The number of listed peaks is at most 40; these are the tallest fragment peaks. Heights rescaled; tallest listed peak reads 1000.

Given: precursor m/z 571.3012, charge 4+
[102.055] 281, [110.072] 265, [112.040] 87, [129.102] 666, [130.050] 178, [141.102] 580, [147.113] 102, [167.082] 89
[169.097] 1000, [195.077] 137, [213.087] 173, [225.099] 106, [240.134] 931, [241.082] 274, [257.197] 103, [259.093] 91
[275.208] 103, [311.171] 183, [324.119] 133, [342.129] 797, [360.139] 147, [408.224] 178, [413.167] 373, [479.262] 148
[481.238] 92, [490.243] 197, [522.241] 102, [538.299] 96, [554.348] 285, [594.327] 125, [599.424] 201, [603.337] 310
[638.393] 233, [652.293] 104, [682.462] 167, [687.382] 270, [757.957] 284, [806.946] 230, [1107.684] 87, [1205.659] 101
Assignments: nothing assigned
Potential peptides: none found
Measured neutral mass: 2281.176 Da

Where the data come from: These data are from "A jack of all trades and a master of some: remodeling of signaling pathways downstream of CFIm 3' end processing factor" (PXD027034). The sample is from Homo sapiens. The study examines the signalling pathways downstream of the mammalian 3' end processing factor CFIm. Human cell lines with siRNA knockdown or stable overexpression of CFIm25 (NUDT21) or CFIm68 (CPSF6) were profiled by multi-omics, including TMT-labelled proteome and phosphoproteome analysis. These runs are phosphopeptide-enriched TMT pools that each combine several conditions. The sample: material: cultured cells (cell line). Instrument for these spectra: Q Exactive HF.